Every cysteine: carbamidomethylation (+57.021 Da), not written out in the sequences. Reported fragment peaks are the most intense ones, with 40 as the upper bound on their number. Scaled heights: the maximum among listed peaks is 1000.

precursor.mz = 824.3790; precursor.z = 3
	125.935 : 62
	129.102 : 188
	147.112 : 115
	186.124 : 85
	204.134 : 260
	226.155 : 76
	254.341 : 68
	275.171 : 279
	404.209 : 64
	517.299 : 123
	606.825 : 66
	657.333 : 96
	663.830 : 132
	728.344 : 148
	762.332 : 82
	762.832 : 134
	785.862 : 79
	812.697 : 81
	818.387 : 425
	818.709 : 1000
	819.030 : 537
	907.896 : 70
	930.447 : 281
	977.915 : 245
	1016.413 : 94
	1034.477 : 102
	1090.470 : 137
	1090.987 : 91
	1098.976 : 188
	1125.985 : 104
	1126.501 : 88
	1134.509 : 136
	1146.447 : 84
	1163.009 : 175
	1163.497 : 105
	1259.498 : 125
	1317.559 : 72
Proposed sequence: QERKDEDDENGPKPNSDLEAGK [0.99]
Mods: none | Molecular formula: C99H159N31O43 | Calculated mass: 2470.1208 Da | Precursor error: -2.3 ppm | Cleavages seen: 11 of 21 | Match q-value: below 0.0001 | Order taken from the database: Q1-D5, E6-D7, G11-K13, P14-D17
Peaks accounted for: 818.709 (precursor-NH3^3), 818.387 (precursor-H2O^3), 930.447 (y9), 275.171 (y3), 204.134 (y2), 977.915 (b17^2), 1098.976 (b19^2), 129.102 (y1-H2O), 1163.009 (b21^2), 728.344 (y14^2), 1090.470 (b19-NH3^2), 1134.509 (b20^2), 762.832 (b13-NH3^2), 663.830 (y13^2), 1259.498 (b10), 517.299 (y5), 147.112 (y1), 1163.497 (y21-NH3^2), 1125.985 (b20-NH3^2), 1034.477 (b18^2), 657.333 (b5), 1016.413 (b8), 186.124 (y2-H2O), 762.332 (b13-H2O^2), 785.862 (y15^2), 226.155 (int(PK)), 907.896 (y17^2), 606.825 (y12^2), 404.209 (y4)

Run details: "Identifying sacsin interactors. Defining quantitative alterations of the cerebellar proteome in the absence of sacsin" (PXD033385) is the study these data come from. Species listed for the study: Homo sapiens and Mus musculus. Sample conditions: strain: C57BL/6; material: cerebellum; genotype: wild type; extract: whole tissue lysate (8 M urea); method: Orbitrap Exploris 480. Cleavage enzyme: trypsin. Fragmentation technique: HCD.